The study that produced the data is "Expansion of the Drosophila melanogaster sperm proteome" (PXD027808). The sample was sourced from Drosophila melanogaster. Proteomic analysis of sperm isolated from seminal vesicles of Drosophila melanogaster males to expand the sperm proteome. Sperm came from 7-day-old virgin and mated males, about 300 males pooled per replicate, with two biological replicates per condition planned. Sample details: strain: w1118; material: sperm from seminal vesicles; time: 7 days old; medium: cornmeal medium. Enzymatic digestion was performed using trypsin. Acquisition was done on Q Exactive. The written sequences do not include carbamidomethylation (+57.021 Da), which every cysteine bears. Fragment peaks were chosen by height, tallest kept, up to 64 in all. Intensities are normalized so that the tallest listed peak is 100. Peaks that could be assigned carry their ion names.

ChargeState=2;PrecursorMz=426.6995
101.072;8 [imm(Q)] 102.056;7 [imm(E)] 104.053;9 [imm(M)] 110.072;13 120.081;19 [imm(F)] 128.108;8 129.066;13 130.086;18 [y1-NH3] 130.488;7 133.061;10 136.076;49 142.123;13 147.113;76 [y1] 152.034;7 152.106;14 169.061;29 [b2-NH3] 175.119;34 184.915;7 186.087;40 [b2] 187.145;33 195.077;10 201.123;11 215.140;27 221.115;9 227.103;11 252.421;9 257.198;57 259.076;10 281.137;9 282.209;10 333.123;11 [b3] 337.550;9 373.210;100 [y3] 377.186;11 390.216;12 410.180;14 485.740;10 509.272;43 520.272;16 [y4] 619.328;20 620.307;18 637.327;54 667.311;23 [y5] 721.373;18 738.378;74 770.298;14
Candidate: GQM(ox)FPEK
ID confidence: 0.95
Mods: oxidation on M3; Molecular formula: C37H57N9O12S; Monoisotopic mass: 851.3847 Da; Source protein: Dynein, axonemal, heavy chain 3, isoform D (Dnah3, Q9VZ77); Taxon: Drosophila melanogaster; Neutral mass: 851.384 Da; Order not fixed by the main ion series: G1-Q2, P5-E6